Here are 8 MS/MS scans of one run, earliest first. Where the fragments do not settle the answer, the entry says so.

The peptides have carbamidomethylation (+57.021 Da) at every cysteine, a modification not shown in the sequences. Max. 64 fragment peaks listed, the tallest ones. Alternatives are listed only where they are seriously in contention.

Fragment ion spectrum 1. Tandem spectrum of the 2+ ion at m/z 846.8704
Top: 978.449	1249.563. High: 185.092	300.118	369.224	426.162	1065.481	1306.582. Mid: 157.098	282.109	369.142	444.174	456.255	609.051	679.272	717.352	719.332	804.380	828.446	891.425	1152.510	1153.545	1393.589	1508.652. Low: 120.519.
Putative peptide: (+26)-ASDSGPSSSSSSSSSPPR
Match probability: 0.85
Alternatives: none in contention
Modified residues: an acetaldehyde adduct on the N-terminus
Mass error: +1.7 ppm
Measured neutral mass: 1691.726 Da
Order not shown by the fragments: A1-S2, P16-R18
Fragment assignments:
m/z 157.10: a2
m/z 185.09: b2
m/z 282.11: b3-H2O
m/z 300.12: b3
m/z 369.14: b4-H2O
m/z 369.22: y3
m/z 426.16: b5-H2O
m/z 444.17: b5
m/z 456.26: y4
m/z 717.35: y7
m/z 804.38: y8
m/z 891.43: y9
m/z 978.45: y10
m/z 1065.48: y11
m/z 1152.51: y12
m/z 1249.56: y13
m/z 1306.58: y14
m/z 1508.65: y16

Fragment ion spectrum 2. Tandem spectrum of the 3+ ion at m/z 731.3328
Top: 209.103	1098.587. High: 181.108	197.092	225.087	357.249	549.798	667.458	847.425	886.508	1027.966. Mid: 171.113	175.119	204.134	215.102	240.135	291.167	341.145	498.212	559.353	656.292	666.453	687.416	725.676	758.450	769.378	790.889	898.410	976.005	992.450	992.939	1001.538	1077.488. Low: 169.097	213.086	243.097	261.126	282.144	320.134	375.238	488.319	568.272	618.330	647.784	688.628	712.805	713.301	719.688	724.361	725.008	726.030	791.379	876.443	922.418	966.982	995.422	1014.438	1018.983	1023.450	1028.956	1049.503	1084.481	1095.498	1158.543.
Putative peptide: unknown
Measured neutral mass: 2190.977 Da

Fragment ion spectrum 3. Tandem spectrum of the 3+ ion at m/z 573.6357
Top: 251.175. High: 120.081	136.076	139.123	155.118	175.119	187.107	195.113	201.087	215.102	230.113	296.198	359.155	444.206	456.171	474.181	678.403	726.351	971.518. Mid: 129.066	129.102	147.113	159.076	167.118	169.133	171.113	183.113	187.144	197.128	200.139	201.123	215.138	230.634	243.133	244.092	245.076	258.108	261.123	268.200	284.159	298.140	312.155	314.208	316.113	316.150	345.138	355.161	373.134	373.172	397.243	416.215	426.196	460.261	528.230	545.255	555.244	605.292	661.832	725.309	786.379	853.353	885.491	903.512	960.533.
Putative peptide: (+26)-LKEIFMQVEDERR
Match probability: 0.35
Alternatives: none in contention
Measured neutral mass: 1717.885 Da
Fragment assignments:
m/z 120.08: Imm-F
m/z 175.12: y1
m/z 230.63: y3++
m/z 251.18: b2-NH3
m/z 268.20: b2
m/z 397.24: b3
m/z 460.26: y3
m/z 605.29: y9++
m/z 661.83: y10++
m/z 726.35: y11++
m/z 786.38: y6-NH3

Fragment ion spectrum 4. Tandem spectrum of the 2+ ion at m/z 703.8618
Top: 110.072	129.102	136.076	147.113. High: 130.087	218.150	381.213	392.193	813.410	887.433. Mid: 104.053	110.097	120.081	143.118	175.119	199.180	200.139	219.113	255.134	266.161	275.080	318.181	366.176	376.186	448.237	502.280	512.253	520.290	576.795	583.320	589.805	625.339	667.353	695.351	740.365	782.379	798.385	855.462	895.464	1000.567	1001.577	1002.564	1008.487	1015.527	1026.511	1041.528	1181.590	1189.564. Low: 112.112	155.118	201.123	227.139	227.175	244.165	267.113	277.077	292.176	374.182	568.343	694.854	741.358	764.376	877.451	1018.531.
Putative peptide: (+26)-LDHKFDLMYAK
Match probability: 0.85
Alternatives: none in contention
Modified residues: an acetaldehyde adduct on the N-terminus
Mass error: +1.9 ppm
Measured neutral mass: 1405.709 Da
Order not shown by the fragments: L1-D2
Fragment assignments:
m/z 104.05: Imm-M
m/z 110.07: Imm-H
m/z 112.11: a1
m/z 120.08: Imm-F
m/z 129.10: y1-H2O
m/z 130.09: y1-NH3
m/z 136.08: Imm-Y
m/z 147.11: y1
m/z 200.14: y2-H2O
m/z 201.12: y2-NH3
m/z 218.15: y2
m/z 227.14: a2
m/z 255.13: b2
m/z 266.16: internal HK
m/z 374.18: b3-H2O
m/z 376.19: internal FDL
m/z 381.21: y3
m/z 392.19: b3
m/z 448.24: b7++
m/z 502.28: b4-H2O
m/z 512.25: y4
m/z 520.29: b4
m/z 576.80: y9++
m/z 625.34: y5
m/z 667.35: b5
m/z 694.85: parent-H2O++
m/z 695.35: parent-NH3++
m/z 740.37: y6
m/z 764.38: b6-H2O
m/z 782.38: b6
m/z 877.45: b7-H2O
m/z 887.43: y7
m/z 895.46: b7
m/z 1008.49: b8-H2O
m/z 1015.53: y8
m/z 1026.51: b8
m/z 1189.56: b9

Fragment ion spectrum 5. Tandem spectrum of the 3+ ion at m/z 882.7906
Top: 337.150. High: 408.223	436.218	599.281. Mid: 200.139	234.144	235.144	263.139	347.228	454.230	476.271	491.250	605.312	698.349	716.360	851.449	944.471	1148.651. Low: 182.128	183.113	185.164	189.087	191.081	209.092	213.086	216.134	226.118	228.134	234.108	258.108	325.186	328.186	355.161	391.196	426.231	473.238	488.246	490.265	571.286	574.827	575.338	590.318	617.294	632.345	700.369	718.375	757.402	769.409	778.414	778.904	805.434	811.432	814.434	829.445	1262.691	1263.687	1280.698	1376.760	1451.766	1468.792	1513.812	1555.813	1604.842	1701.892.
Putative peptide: unidentified
Measured neutral mass: 2645.350 Da

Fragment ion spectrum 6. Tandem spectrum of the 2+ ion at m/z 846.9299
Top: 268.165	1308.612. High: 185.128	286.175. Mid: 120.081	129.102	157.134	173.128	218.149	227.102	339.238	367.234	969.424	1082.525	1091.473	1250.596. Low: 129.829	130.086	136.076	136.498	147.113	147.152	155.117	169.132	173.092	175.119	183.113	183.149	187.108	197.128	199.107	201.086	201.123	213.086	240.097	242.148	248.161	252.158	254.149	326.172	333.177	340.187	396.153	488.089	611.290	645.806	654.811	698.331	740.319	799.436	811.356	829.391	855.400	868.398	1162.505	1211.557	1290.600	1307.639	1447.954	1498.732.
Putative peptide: ALTVPELTQQ(deam)MFDAK
Match probability: 0.90
Alternatives: ALTVPELTQ(deam)QMFDAK (0.05)
The fragments leave the site open.
Modified residues: deamidation on Q10
Mass error: +0.7 ppm
Measured neutral mass: 1691.845 Da
Order not shown by the fragments: A1-L2, M11-F12
Fragment assignments (first sequence):
m/z 120.08: Imm-F
m/z 129.10: y1-H2O
m/z 130.09: y1-NH3
m/z 147.11: y1
m/z 157.13: a2
m/z 169.13: internal VP-CO
m/z 185.13: b2
m/z 197.13: internal VP
m/z 199.11: internal PE-CO
m/z 201.12: y2-NH3
m/z 218.15: y2
m/z 227.10: internal PE
m/z 268.17: b3-H2O
m/z 286.18: b3
m/z 326.17: internal VPE
m/z 333.18: y3
m/z 340.19: internal PEL
m/z 367.23: b4-H2O
m/z 611.29: y5
m/z 645.81: y11-H2O++
m/z 654.81: y11++
m/z 698.33: internal PELTQQ(deam)
m/z 740.32: y6
m/z 868.40: y7
m/z 969.42: y8
m/z 1082.53: y9
m/z 1211.56: y10
m/z 1290.60: y11-H2O
m/z 1308.61: y11

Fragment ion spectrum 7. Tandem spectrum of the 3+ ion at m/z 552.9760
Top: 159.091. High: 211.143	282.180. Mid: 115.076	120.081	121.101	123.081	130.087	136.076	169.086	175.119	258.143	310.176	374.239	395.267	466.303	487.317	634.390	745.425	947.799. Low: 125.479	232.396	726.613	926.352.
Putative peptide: (+26)-LAALADQWQFLVQK
Match probability: 0.90
Alternatives: none in contention
Modified residues: an acetaldehyde adduct on the N-terminus
Mass error: +1.6 ppm
Measured neutral mass: 1655.906 Da
Order not shown by the fragments: L1-A2, D6-Q9, V12-K14
Fragment assignments:
m/z 120.08: Imm-F
m/z 130.09: y1-NH3
m/z 159.09: Imm-W
m/z 211.14: b2
m/z 258.14: y2-NH3
m/z 282.18: b3
m/z 374.24: y3
m/z 395.27: b4
m/z 466.30: b5
m/z 487.32: y4
m/z 634.39: y5
m/z 745.43: y6-NH3

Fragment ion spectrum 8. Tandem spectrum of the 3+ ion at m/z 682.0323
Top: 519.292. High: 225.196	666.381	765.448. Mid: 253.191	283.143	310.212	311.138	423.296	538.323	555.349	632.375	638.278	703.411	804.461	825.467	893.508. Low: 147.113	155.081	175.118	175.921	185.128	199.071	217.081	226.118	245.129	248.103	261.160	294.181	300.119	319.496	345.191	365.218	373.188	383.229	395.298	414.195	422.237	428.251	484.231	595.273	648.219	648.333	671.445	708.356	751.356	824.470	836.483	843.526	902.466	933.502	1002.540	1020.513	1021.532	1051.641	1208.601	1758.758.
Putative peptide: (+26)-IIGLDQVAGMSETALPGAFK
Match probability: 0.90
Alternatives: none in contention
Modified residues: an acetaldehyde adduct on the N-terminus
Mass error: +2.0 ppm
Measured neutral mass: 2043.075 Da
Order not shown by the fragments: I1-I2, M10-S11
Fragment assignments:
m/z 147.11: y1
m/z 155.08: internal PG
m/z 185.13: internal AL
m/z 199.07: internal SE-H2O
m/z 217.08: internal SE
m/z 225.20: a2
m/z 226.12: internal PGA
m/z 253.19: b2
m/z 294.18: y2
m/z 310.21: b3
m/z 365.22: y3
m/z 373.19: internal PGAF
m/z 383.23: internal TALP
m/z 395.30: a4
m/z 414.20: internal GLDQ
m/z 422.24: y4
m/z 423.30: b4
m/z 519.29: y5
m/z 538.32: b5
m/z 632.38: y6
m/z 666.38: b6
m/z 703.41: y7
m/z 765.45: b7
m/z 804.46: y8
m/z 836.48: b8
m/z 893.51: b9
m/z 933.50: y9
m/z 1208.60: y12

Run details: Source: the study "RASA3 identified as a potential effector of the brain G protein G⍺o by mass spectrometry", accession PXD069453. Sampled organism(s): Mus musculus. The sample: material: whole brain lysate immunoprecipitate; treatment: anti-Gαo IP, GTPγS; dose: 100 µM nucleotide; extract: gel plug in-gel tryptic digest. The protease used was trypsin. Recorded with HCD fragmentation (instrument: Q Exactive Plus).